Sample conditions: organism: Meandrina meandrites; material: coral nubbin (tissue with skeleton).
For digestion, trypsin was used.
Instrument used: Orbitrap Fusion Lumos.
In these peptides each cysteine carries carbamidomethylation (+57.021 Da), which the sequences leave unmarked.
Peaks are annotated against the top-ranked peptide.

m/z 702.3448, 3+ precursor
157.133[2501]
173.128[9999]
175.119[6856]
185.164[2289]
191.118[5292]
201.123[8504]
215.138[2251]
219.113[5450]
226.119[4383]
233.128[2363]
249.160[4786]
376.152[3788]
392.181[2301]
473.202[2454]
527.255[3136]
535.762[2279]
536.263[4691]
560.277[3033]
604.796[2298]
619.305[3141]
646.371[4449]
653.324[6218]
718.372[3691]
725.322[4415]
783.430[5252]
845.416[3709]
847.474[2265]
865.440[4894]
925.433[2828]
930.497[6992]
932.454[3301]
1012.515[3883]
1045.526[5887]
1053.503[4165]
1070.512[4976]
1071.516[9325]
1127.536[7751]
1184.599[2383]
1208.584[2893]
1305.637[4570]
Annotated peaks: y1 175.119; int. PYD 376.152; int. PPYD 473.202; y9²⁺ 604.796; y5 646.371; y10²⁺ 653.324; y6 783.430; y7 930.497; y8 1045.526; y9 1208.584; y10 1305.637
Possible peptides: {"IGVMTNSPPYDFHMLNLR": 0.90}
PTMs: none; Chemical formula: C94H145N25O26S2; Calculated monoisotopic mass: 2104.0234 Da; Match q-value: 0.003; Specificity: one end was not made by the enzyme; Order not fixed by the main ion series: I1-P8, M14-L17